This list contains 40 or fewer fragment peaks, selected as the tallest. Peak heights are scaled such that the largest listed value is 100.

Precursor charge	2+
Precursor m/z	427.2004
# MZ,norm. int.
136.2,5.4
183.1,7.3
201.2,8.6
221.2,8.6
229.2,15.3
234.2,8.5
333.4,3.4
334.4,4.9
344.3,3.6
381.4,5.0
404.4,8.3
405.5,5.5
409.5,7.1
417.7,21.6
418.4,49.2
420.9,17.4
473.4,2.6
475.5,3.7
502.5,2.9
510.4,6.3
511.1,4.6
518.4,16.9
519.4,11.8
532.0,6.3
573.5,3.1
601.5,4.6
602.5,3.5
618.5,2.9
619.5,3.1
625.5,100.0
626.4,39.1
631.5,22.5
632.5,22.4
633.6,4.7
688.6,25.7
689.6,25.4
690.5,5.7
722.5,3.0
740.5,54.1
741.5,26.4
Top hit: LDDEFSK (prob. 0.99)
Mods: none | Monoisotopic mass: 852.3865 Da | Intensity explained: 55% | Backbone bonds with an ion: 5 of 6 | Precursor neutral mass: 852.386 Da | Order not shown by the fragments: S6-K7
Annotation: 201.2 a_2+, 229.2 b_2+, 234.2 y_2+, 344.3 b_3+, 381.4 y_3+, 418.4 p-H2O++, 473.4 b_4+, 510.4 y_4+, 625.5 y_5+, 626.4 y_5+ iso1, 722.5 y_6-H2O+, 740.5 y_6+, 741.5 y_6+ iso1

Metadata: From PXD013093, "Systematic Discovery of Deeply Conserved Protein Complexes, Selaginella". The sample is from Selaginella moellendorffii. Conditions of this sample: run type: fraction series; material: green tissue; extract: native protein extract, size exclusion chromatography; fraction: SEC fraction 23. Digestion protease: trypsin. The peptides were measured on Orbitrap Fusion Lumos. MS2 resolution: low (0.5 m/z tolerance).